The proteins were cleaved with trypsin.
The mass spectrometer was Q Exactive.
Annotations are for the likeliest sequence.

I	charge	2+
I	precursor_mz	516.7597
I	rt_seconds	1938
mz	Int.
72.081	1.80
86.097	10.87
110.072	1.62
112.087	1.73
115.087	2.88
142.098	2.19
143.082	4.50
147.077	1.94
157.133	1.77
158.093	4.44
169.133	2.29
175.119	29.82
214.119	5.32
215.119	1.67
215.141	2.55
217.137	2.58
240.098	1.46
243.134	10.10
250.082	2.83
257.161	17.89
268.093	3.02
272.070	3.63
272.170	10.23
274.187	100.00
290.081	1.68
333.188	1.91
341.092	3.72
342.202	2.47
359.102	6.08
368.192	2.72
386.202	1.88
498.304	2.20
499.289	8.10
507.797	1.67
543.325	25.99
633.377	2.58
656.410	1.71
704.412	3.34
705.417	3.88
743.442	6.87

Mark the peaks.
ion	m/z
y1+	175.119
y3+	333.188
y5+	543.325
y5++	272.170
y6+	656.410
y7+	743.442
b2+	290.081
y1-NH3+	158.093
b2-H2O+	272.070
b3-H2O+	359.102
imm L/I	86.097
imm R-NH3	112.087

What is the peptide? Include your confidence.
EC[Carbamidomethyl]SLPLTGR
Certainty: 99%

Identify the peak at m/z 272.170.
m/z 272.170 is due to y5++, that is, the last 5 residues (PLTGR), charge 2+.

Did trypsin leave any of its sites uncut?
None were missed.